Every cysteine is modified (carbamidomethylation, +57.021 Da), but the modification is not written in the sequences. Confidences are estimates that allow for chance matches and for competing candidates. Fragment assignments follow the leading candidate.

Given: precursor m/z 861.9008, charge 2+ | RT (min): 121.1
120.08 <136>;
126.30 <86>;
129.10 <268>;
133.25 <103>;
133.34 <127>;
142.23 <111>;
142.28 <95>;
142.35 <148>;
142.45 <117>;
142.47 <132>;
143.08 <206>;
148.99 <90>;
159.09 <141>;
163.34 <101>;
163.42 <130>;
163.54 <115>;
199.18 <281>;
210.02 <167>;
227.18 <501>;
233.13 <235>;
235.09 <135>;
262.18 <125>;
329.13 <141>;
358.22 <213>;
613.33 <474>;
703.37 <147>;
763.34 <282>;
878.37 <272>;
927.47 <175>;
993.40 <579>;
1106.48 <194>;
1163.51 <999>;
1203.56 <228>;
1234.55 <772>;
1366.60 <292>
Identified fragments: 763.34: y6, 878.37: y7, 993.40: y8, 1106.48: y9, 1163.51: y10, 1234.55: y11, 227.18: b2, 358.22: b3, 1366.60: b12-18, 199.18: a2
Rank 1: LLMMAGIDDCYTSAR(+6.02) (0.99)
PTMs: a heavy SILAC label on R15
Molecular formula: C65[13C]6H117N19O24S3
Calculated monoisotopic mass: 1721.7882 Da
Explained intensity: 53%
Bonds covered: 8 of 14
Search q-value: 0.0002
Taxon: Homo sapiens
Precursor neutral mass: 1721.787 Da

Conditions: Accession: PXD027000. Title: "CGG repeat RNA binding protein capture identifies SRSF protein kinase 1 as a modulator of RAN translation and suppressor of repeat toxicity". Taxonomy: Homo sapiens. Sample conditions: strain: HEK293T; material: cells; extract: FLAG pull-down of PP7-tagged RNA. The sample was digested using trypsin. Data were collected with HCD fragmentation on Orbitrap Fusion.